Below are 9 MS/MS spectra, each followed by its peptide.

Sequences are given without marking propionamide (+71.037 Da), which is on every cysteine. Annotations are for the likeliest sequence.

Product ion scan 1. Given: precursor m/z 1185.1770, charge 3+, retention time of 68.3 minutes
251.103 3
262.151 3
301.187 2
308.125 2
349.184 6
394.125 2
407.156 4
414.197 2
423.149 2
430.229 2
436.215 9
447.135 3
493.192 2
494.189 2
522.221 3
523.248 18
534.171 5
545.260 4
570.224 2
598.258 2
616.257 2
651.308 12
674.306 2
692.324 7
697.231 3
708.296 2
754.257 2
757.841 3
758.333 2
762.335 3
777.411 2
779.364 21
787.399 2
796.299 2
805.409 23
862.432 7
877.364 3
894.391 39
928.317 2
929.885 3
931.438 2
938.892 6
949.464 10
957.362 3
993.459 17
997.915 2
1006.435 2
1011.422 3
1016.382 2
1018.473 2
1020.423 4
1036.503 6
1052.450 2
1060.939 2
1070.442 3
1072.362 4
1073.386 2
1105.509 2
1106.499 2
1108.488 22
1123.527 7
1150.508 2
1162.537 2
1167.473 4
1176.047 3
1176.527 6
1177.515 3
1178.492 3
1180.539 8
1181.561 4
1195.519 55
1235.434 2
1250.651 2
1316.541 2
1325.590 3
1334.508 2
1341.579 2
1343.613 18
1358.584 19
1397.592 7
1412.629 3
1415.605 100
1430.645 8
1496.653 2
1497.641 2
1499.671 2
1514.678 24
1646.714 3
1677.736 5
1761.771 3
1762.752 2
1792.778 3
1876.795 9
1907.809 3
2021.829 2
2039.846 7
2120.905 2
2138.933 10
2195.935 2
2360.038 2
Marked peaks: 251.103: int(YS); 262.151: y2; 301.187: b3; 308.125: int(SGY); 349.184: y3; 394.125: int(DDY); 423.149: int(GYSD); 430.229: b4; 436.215: y4; 447.135: int(SEDD); 493.192: int(TEDF); 523.248: y5; 545.260: b5; 598.258: y11++; 651.308: y6; 692.324: b6; 757.841: y14++; 762.335: y7-NH3; 777.411: a7; 779.364: y7; 787.399: b7-H2O; 805.409: b7; 862.432: b8; 877.364: y8-NH3; 894.391: y8; 929.885: b18-H2O++; 938.892: b18++; 949.464: b9; 993.459: y9; 1011.422: b19-H2O++; 1020.423: b19++; 1036.503: b10; 1060.939: b20-H2O++; 1105.509: b11-H2O; 1106.499: b11-NH3; 1108.488: y10; 1123.527: b11; 1162.537: b12-H2O; 1177.515: y11-H2O; 1178.492: y11-NH3; 1180.539: b12; 1195.519: y11; 1325.590: b13-H2O; 1343.613: b13; 1358.584: y12; 1397.592: y13-H2O; 1412.629: b14-H2O; 1415.605: y13; 1430.645: b14; 1496.653: y14-H2O; 1497.641: y14-NH3; 1499.671: b15-H2O; 1514.678: y14; 1646.714: b16; 1677.736: y15; 1792.778: y16; 1876.795: b18; 1907.809: y17; 2021.829: b19-H2O; 2039.846: b19; 2120.905: b20-H2O; 2195.935: b21
Potential peptides: {"KATEDFLGSSSGYSSEDDYVGYSDVDQQSSSSR": "99%"}
PTMs: none
Chemical formula: C147H217N39O64
Matched intensity: 84%
Order not shown by the fragments: K1-T3, S15-E16, S32-R33

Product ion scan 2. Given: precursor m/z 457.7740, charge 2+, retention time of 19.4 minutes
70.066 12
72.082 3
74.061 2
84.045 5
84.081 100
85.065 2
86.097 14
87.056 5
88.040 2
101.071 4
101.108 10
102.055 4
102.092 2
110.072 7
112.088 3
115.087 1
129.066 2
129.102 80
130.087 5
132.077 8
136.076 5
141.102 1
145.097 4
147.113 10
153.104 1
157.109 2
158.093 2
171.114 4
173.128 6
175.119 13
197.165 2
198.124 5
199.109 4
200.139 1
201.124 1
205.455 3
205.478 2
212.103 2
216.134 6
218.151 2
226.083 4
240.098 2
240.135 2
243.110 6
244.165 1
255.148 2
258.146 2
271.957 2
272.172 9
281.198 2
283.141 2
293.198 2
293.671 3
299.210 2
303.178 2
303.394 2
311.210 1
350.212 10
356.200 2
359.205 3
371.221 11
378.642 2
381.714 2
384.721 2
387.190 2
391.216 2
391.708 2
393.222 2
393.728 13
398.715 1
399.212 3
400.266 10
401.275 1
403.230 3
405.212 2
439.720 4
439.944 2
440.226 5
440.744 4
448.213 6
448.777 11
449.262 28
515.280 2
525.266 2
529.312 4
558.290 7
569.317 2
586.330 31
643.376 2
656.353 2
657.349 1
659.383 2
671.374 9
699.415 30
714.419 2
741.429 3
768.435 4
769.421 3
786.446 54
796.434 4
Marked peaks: 70.066: immonium P; 84.045: immonium E-H2O; 84.081: immonium K-NH3; 86.097: immonium L/I; 101.108: a1; 102.055: immonium E; 112.088: immonium R-NH3; 157.109: y1-H2O; 158.093: y1-NH3; 171.114: int(LG); 173.128: int(SL-CO); 175.119: y1; 198.124: b2-H2O; 199.109: b2-NH3; 201.124: int(SL); 216.134: b2; 255.148: y2-NH3; 258.146: b5++; 272.172: y2; 293.671: y5++; 311.210: b3-H2O; 350.212: y6++; 384.721: y7-H2O++; 387.190: int(SLGE); 393.728: y7++; 400.266: y3; 449.262: prec-NH3++; 515.280: b5; 529.312: y4; 586.330: y5; 643.376: b6; 699.415: y6; 768.435: y7-H2O; 769.421: y7-NH3; 786.446: y7
Potential peptides: {"KSLGEKPR": "99%"}
PTMs: none
Chemical formula: C39H71N13O12
Matched intensity: 58%
Order not shown by the fragments: none

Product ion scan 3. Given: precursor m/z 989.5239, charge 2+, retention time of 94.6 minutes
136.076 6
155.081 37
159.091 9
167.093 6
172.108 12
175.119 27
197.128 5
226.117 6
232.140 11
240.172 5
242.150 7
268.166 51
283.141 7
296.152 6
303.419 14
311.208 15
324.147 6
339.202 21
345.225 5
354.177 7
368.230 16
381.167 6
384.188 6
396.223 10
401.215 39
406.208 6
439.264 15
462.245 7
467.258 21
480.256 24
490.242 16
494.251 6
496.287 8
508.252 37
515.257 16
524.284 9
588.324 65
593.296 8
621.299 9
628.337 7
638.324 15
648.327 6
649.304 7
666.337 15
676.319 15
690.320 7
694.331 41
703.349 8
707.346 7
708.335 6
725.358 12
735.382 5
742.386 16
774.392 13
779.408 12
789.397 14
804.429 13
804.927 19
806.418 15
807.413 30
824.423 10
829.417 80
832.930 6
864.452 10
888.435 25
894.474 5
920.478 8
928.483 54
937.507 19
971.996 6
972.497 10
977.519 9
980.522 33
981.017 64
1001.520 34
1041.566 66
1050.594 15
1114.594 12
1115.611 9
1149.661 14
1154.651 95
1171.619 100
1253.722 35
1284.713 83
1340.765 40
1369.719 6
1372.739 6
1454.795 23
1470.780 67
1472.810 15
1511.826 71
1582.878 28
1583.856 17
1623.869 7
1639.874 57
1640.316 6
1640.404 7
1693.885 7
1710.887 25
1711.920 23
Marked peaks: 159.091: immonium W; 175.119: y1; 232.140: y2; 242.150: int(ALG); 345.225: y3; 381.167: int(GHW); 480.256: b9-H2O++; 490.242: b5-H2O; 494.251: int(LGHW); 508.252: b5; 588.324: y5; 666.337: a6; 676.319: b6-H2O; 694.331: b6; 703.349: y6; 774.392: y7; 789.397: b7-H2O; 804.429: y14++; 804.927: y14++ iso1; 807.413: b7; 824.423: y15-NH3++; 832.930: y15++; 864.452: b8; 888.435: y8; 977.519: b9; 980.522: prec-H2O++; 981.017: prec-NH3++; 1001.520: y9; 1114.594: y10; 1171.619: y11; 1284.713: y12; 1470.780: y13
Potential peptides: {"EALGHWLGLLNADGWIGR": "99%"}
PTMs: none
Chemical formula: C91H136N26O24
Matched intensity: 40%
Order not shown by the fragments: E1-L3, G14-W15

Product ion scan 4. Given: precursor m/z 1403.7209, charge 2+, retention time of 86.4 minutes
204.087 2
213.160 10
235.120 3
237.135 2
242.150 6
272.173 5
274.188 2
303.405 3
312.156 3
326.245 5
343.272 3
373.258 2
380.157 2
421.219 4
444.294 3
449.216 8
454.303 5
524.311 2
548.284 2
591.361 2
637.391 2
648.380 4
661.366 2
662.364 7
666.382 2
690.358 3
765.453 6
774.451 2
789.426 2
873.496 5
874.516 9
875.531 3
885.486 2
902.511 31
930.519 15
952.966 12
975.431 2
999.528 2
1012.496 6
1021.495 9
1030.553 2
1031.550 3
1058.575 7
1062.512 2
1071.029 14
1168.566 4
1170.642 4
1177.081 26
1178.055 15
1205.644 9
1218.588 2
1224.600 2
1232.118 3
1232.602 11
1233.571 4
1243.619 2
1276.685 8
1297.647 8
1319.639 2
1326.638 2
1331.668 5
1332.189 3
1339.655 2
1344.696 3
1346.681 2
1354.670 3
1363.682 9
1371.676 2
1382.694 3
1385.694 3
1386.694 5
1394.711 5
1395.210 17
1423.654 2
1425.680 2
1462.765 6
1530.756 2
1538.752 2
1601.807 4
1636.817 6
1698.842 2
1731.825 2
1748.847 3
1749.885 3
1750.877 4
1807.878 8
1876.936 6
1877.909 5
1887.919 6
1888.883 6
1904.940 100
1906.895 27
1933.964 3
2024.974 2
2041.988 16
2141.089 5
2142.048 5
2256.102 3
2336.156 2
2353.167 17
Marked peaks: 213.160: b2; 235.120: int(HP); 237.135: int(VH); 242.150: int(LQ); 274.188: y2; 312.156: int(PDV); 326.245: b3; 373.258: y3; 444.294: y4; 449.216: int(PDVH); 454.303: b4; 591.361: y5; 648.380: y6; 666.382: b6; 765.453: b7; 873.496: y8; 874.516: a8; 885.486: b8-NH3; 902.511: b8; 930.519: y9; 952.966: y17++; 1021.495: y18++; 1058.575: y10; 1062.512: y19-NH3++; 1071.029: y19++; 1168.566: y21-NH3++; 1170.642: b11; 1177.081: y21++; 1205.644: y11; 1232.602: y22-NH3++; 1276.685: y12; 1297.647: y23++; 1344.696: b12; 1394.711: prec-H2O++; 1395.210: prec-NH3++; 1462.765: y13; 1530.756: b13; 1601.807: b14; 1636.817: y14; 1731.825: b15-NH3; 1748.847: b15; 1750.877: y15; 1807.878: y16; 1876.936: b16; 1887.919: y17-NH3; 1904.940: y17; 1933.964: b17; 2024.974: y18-NH3; 2041.988: y18; 2141.089: y19; 2142.048: b19-NH3; 2256.102: y20; 2353.167: y21
Potential peptides: {"VILQPDVHPGNCWAFQGPQGFAVVR": "99%"}
PTMs: only the fixed ones
Chemical formula: C129H192N36O33S
Matched intensity: 72%
Order not shown by the fragments: V1-I2, P18-Q19, V24-R25

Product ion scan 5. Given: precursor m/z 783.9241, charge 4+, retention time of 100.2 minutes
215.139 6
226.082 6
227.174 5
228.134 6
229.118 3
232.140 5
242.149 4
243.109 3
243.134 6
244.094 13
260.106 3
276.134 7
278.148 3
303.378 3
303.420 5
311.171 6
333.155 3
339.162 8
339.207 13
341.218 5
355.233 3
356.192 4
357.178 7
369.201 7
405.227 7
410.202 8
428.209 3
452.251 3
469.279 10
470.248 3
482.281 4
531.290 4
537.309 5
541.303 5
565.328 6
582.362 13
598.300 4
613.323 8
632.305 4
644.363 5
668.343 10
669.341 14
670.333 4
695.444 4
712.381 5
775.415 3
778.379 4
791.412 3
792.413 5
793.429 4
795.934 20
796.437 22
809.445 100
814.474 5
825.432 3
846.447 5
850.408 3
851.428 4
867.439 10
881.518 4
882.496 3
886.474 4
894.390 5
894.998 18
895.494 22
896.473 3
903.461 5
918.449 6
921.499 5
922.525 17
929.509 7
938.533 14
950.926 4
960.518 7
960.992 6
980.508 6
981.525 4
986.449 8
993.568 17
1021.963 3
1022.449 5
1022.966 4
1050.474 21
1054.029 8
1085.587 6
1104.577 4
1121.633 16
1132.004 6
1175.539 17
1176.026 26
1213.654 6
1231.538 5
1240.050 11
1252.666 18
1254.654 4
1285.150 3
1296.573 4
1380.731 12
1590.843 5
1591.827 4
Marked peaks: 227.174: b2; 228.134: int(NI); 229.118: int(LD); 232.140: y2; 242.149: int(LQ); 243.109: int(QN); 244.094: int(DAG); 260.106: int(QM); 276.134: int(FQ); 333.155: int(GFQ); 341.218: int(NIL); 355.233: b3; 356.192: int(LQN); 357.178: int(LDAG); 369.201: y3; 405.227: y7++; 452.251: b4-NH3; 469.279: b4; 482.281: y4; 565.328: b5-NH3; 582.362: b5; 598.300: int(PIQMQ); 613.323: y5; 668.343: int(PTPIQM); 669.341: int(PIQMQA); 695.444: b6; 712.381: y6; 792.413: y7-NH3; 795.934: y14++; 796.437: y14++ iso1; 809.445: y7; 846.447: y15++; 881.518: b8; 886.474: y16-NH3++; 894.998: y16++; 895.494: y16++ iso1; 921.499: b9-NH3; 922.525: y8; 938.533: b9; 960.518: y17++; 993.568: y9; 1085.587: b10; 1104.577: y10-NH3; 1121.633: y10; 1213.654: b11; 1252.666: y11; 1380.731: y12; 1590.843: y14
Potential peptides: {"LLQNILDAGFQMPTPIQMQAIPVMLHGR": "99%"}
PTMs: none
Chemical formula: C140H230N38O37S3
Matched intensity: 61%
Order not shown by the fragments: D7-A8, P15-I16, G27-R28

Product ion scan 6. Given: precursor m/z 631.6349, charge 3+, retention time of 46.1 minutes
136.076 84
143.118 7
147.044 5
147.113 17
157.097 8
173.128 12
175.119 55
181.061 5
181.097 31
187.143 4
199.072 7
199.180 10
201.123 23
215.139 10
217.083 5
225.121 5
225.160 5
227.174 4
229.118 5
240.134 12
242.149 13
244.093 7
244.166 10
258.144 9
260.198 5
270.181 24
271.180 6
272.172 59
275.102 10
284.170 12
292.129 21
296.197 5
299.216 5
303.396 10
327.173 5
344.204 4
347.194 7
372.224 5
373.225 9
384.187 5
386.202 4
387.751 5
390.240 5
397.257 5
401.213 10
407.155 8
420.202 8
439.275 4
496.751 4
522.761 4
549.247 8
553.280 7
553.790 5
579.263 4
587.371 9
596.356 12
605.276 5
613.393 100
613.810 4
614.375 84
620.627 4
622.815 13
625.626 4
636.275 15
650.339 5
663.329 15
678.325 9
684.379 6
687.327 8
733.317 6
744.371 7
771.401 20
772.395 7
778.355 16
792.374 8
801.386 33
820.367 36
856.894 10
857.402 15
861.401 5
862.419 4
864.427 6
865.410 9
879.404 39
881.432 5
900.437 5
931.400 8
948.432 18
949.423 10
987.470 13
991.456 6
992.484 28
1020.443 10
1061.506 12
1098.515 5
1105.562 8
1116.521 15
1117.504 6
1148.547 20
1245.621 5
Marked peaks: 136.076: immonium Y; 147.113: y1; 275.102: b2-NH3; 284.170: y2; 292.129: b2; 386.202: y7++; 397.257: y3; 407.155: b3; 605.276: b10++; 613.810: y11-H2O++; 622.815: y11++; 625.626: prec-H2O+++; 678.325: y12-H2O++; 684.379: y6; 687.327: y12++; 771.401: y7; 792.374: y14-H2O++; 801.386: y14++; 856.894: y15-NH3++; 857.402: y15-NH3++ iso1; 865.410: y15++; 900.437: y8; 987.470: y9; 1098.515: y10-H2O; 1116.521: y10
Potential peptides: {"YQDIEKESESASELHK": "99%"}
PTMs: none
Chemical formula: C80H125N21O32
Matched intensity: 26%
Order not shown by the fragments: A11-E13

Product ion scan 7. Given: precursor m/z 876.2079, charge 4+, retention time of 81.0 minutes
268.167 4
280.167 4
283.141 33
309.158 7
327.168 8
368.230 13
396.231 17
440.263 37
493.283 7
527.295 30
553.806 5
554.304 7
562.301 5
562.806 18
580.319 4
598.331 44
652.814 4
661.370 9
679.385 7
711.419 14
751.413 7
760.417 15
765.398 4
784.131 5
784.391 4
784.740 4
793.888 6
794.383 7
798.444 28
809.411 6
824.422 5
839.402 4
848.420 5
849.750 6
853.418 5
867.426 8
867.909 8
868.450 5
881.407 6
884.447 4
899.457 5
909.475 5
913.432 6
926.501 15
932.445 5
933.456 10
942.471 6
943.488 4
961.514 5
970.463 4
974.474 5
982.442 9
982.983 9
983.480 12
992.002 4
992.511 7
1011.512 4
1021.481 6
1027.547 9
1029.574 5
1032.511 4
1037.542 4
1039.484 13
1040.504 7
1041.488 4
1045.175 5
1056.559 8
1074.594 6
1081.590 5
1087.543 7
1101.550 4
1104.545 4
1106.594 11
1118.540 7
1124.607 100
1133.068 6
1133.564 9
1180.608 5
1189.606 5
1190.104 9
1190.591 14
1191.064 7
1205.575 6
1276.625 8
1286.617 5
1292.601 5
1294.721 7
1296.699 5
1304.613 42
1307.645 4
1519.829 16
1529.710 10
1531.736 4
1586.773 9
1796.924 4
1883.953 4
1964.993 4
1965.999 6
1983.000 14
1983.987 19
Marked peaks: 268.167: int(GPL); 283.141: int(PQG); 309.158: int(PTQ-H2O); 327.168: int(PTQ); 440.263: y4; 527.295: y5; 553.806: y11-H2O++; 554.304: y11-NH3++; 562.806: y11++; 580.319: y6-H2O; 598.331: y6; 652.814: b13++; 711.419: y7; 751.413: y15-H2O++; 760.417: y15++; 793.888: b16++; 794.383: b16++ iso1; 798.444: y8; 881.407: b8; 909.475: y9-NH3; 926.501: y9; 933.456: b19-H2O++; 942.471: b19++; 982.442: b9; 982.983: b20-H2O++; 983.480: b20-NH3++; 992.002: b20++; 992.511: b20++ iso1; 1027.547: y10; 1039.484: b10; 1040.504: b21++; 1104.545: b22++; 1106.594: y11-H2O; 1124.607: y11; 1133.068: b23++; 1133.564: b23++ iso1; 1180.608: b24-H2O++; 1189.606: b24++; 1190.104: b24++ iso1; 1276.625: a13; 1286.617: b13-H2O; 1294.721: y13; 1304.613: b13; 1519.829: y15; 1529.710: b15; 1586.773: b16; 1964.993: b20-H2O; 1965.999: b20-H2O iso1; 1983.000: b20; 1983.987: b20 iso1
Potential peptides: {"VSGEEELHTGPPAPQGPLSVPQGLPTQSLASPPAR": "99%"}
PTMs: none
Chemical formula: C153H245N43O51
Matched intensity: 70%
Order not shown by the fragments: V1-H8, P11-A13, P14-Q15, P17-S19, P32-R35

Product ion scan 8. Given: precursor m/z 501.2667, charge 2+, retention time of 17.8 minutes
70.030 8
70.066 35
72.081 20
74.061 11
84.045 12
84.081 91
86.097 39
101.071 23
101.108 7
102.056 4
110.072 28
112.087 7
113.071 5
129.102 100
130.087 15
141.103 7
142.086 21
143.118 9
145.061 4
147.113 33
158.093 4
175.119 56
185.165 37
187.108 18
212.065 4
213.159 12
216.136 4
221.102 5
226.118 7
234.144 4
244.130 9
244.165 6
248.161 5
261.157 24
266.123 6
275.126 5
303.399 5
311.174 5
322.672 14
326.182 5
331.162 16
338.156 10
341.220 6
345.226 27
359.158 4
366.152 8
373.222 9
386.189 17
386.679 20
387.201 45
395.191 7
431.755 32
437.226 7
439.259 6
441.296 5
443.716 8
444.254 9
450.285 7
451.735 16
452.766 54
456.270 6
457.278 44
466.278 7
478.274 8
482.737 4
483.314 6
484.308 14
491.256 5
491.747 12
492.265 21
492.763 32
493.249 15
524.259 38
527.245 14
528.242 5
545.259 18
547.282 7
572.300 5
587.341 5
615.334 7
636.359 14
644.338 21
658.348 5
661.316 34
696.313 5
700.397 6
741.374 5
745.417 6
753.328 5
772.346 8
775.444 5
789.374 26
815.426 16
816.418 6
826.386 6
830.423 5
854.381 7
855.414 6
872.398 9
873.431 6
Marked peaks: 70.066: immonium P; 72.081: immonium V; 84.045: immonium Q-NH3; 86.097: immonium L/I; 101.071: immonium Q; 110.072: immonium H; 112.087: immonium R-NH3; 158.093: y1-NH3; 175.119: y1; 185.165: a2; 213.159: b2; 331.162: y5++; 341.220: b3; 386.189: y6-H2O++; 386.679: y6-NH3++; 387.201: y3; 395.191: y6++; 450.285: a4; 451.735: y7++; 478.274: b4; 492.265: prec-H2O++; 524.259: y4; 587.341: a5; 615.334: b5; 661.316: y5; 772.346: y6-NH3; 789.374: y6
Potential peptides: {"VIQHHPDR": "99%"}
PTMs: none
Chemical formula: C43H68N16O12
Matched intensity: 37%
Order not shown by the fragments: P6-D7

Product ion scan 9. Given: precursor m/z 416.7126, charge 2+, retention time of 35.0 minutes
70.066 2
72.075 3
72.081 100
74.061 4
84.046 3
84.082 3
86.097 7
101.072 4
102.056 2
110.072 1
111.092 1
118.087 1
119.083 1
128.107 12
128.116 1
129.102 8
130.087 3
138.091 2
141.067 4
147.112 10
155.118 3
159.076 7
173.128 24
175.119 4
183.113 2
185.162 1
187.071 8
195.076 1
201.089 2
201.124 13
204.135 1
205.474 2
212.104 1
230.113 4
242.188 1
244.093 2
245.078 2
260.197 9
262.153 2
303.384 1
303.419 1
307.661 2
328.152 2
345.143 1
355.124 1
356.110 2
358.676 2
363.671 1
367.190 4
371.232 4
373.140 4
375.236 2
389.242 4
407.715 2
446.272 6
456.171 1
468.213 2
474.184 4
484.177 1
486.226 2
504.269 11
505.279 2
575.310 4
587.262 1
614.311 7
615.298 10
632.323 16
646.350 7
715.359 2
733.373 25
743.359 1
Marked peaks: 84.046: immonium E-H2O; 86.097: immonium L/I; 102.056: immonium E; 159.076: a2; 175.119: y1; 187.071: b2; 230.113: a3; 262.153: y2; 375.236: y3; 446.272: y4; 575.310: y5; 646.350: y6
Potential peptides: {"GEAEALSR": "90%"}
PTMs: none
Chemical formula: C33H57N11O14
Matched intensity: 14%
Order not shown by the fragments: G1-E2

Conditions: Organism(s): Homo sapiens. The sample: material: anti-Flag immunoprecipitate from whole-cell lysate; extract: Flag affinity pull-down, SDS-PAGE gel bands. Proteolysis was carried out with trypsin. Tandem mass spectra were obtained on Q Exactive HF by means of HCD fragmentation.